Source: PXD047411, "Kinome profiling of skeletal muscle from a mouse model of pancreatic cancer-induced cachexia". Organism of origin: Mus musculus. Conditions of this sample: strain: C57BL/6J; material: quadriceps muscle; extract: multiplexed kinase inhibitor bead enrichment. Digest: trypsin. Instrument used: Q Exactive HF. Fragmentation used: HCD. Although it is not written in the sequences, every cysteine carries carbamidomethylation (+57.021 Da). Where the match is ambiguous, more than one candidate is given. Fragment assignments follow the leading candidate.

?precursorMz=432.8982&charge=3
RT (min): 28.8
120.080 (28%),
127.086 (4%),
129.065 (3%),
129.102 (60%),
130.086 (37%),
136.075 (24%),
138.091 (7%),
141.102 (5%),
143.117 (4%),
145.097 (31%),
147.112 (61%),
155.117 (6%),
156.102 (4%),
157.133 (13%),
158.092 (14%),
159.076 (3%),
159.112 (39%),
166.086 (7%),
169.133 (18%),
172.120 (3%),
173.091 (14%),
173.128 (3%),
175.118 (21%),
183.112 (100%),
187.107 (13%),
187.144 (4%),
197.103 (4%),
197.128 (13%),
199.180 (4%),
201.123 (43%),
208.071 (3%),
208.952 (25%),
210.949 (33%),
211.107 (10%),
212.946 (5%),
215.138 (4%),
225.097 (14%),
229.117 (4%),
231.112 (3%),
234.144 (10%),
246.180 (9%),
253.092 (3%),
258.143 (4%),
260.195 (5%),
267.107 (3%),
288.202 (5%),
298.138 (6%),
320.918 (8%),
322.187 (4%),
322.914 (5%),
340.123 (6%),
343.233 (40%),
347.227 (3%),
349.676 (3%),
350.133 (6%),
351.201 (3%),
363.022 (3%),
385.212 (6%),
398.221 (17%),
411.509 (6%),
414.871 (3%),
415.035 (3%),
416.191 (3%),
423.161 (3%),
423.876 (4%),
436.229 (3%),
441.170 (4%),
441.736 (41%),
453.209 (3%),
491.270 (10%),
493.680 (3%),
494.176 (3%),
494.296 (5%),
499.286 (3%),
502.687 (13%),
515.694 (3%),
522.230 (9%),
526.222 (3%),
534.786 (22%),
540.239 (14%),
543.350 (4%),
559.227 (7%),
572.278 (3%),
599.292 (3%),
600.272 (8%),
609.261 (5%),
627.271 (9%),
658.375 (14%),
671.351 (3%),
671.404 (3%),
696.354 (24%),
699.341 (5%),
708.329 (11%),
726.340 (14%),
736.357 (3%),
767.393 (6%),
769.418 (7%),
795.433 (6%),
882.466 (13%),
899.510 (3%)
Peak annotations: 147.112 (y1 +K), 246.180 (y2 +V), 343.233 (y3 +P), 172.120 (y3++), 543.350 (y5 +TV), 658.375 (y6 +D), 795.433 (y7 +H), 398.221 (y7++), 882.466 (y8 +S), 441.736 (y8++), 491.270 (y9++ +V), 534.786 (y10++ +S), 229.117 (b2 +EV), 129.102 (y1-H2O), 130.086 (y1-NH3), 211.107 (b2-H2O), 298.138 (b3-H2O), 201.123 (a2), 340.123 (int(SHD)), 441.170 (int(SHDT)), 453.209 (int(HDTV))
Call: EVSVSHDTVPVK
Reliability: firm
PTMs: none
Formula: C56H93N15O20
Bonds covered: 9 of 11
Protein match: Titin (Ttn, A2ASS6)
Protein positions: 2821-2832
Species: Mus musculus
Neutral mass: 1295.673 Da
Specificity: one end was not made by the enzyme